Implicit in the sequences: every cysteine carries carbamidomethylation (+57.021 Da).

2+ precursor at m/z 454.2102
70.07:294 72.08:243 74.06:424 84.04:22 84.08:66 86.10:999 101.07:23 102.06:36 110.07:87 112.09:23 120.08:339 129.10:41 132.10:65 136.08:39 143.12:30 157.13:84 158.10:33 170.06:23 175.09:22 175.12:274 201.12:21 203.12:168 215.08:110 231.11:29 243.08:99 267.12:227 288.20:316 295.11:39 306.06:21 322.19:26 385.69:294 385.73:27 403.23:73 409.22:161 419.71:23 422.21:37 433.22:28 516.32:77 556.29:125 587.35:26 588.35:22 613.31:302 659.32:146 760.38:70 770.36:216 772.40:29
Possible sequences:
  M(+15.99)FGFSFR 0.99
Formula: C43H58N10O10S
Error: +0.0 ppm
Bond coverage: 6 of 6
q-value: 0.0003
Fragment ions:
ion	m/z
F immonium	120.08
y5	613.31
y1	175.12
a2	267.12
y3	409.22
y4	556.29
y6	760.38
b2	295.11
parent-CH4SO^2	422.21
y1-NH3	158.10
b2-CH4SO	231.11
y2	322.19
R-NH3 immonium	112.09

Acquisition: Sample from Paracoccus denitrificans PD1222. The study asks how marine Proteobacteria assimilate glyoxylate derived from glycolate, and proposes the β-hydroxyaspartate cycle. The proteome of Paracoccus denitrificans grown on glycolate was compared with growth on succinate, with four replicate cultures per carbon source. Recorded for this sample: strain: PD1222; material: cells; time: mid-exponential phase; extract: SDS lysate, tryptic peptides (SP3). The proteins were cleaved with trypsin. The spectra were recorded on Q Exactive.